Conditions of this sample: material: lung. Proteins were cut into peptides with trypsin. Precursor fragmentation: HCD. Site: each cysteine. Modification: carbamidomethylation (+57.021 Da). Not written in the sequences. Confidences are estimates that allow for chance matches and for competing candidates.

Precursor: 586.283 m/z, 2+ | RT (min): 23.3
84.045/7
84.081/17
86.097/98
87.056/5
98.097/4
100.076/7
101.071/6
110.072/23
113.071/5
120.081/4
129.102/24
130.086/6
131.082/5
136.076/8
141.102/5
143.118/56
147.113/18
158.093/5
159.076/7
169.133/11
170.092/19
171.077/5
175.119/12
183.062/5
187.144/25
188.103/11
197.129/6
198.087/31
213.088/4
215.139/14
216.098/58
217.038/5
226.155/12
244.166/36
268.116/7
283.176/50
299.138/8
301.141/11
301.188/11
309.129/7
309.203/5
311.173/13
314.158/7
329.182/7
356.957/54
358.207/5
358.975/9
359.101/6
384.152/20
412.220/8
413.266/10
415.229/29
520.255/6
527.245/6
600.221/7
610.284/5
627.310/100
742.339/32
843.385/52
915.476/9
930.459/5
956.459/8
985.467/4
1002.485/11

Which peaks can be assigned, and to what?
147.113 y1; 244.166 y2; 358.207 y3; 415.229 y4; 627.310 y6; 314.158 y6++; 742.339 y7; 843.385 y8; 216.098 b3; 329.182 b4; 129.102 y1-H2O; 130.086 y1-NH3; 226.155 y2-H2O; 610.284 y6-NH3; 520.255 y10-H2O++; 198.087 b3-H2O; 311.173 b4-H2O; 412.220 b5-H2O; 527.245 b6-H2O; 87.056 a2; 188.103 a3; 301.188 a4; 131.082 int(GT-CO); 159.076 int(GT); 187.144 int(TL-CO); 197.129 int(TL-H2O); 213.088 int(DP); 215.139 int(TL); 384.152 int(PDGN); 84.081 immonium K-NH3; 86.097 immonium L/I

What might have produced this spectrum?
GGTLTDPDGNPK [firm]

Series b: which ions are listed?
b3 and b4.